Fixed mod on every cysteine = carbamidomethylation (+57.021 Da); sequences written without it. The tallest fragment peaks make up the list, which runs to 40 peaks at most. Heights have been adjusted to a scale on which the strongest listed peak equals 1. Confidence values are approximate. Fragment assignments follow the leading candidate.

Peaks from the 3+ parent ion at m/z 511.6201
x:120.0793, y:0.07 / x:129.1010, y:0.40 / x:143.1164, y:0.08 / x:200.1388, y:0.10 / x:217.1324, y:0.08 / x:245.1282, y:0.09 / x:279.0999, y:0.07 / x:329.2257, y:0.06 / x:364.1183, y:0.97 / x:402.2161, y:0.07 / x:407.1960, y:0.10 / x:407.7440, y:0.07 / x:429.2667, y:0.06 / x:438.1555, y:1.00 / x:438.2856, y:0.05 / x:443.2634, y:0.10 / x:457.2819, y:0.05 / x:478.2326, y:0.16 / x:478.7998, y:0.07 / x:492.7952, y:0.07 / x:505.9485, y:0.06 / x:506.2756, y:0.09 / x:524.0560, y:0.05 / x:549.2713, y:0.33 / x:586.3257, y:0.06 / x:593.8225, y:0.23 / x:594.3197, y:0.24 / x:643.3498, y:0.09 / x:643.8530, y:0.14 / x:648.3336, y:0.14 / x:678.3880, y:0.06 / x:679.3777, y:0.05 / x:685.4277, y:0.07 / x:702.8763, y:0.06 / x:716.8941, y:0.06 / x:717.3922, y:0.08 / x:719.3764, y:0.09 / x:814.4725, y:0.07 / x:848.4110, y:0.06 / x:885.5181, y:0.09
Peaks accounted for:
mz,ion
279.0999,y2
407.1960,y3
478.2326,y4
549.2713,y5
648.3336,y6
719.3764,y7
848.4110,y8
702.8763,y13++
685.4277,b6
814.4725,b7
407.7440,b7++
885.5181,b8
443.2634,b8++
492.7952,b9++
505.9485,precursor-NH3+++
402.2161,int AAKM
120.0793,Imm-F
Proposed peptides:
1. KFKAPLEAVAAKME | 99%
PTMs: none; Molecular formula: C70H117N17O19S; Precursor error: -3.1 ppm; Explained intensity: 29%; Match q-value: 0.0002; From protein: Secretoglobin family 1D member 1 (SCGB1D1, O95968); Position in protein: 48-61; Protein's organism: Homo sapiens; Neutral mass: 1531.838 Da; Order not shown by the fragments: F2-L6, M13-E14

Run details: The sample analysed here came from Homo sapiens. Conditions of this sample: material: tear fluid; extract: endogenous peptides (10 kDa filtrate). Was there a digestion step? No, the peptides were measured without protease treatment. Instrument used: Orbitrap Eclipse. Fragmentation used: HCD.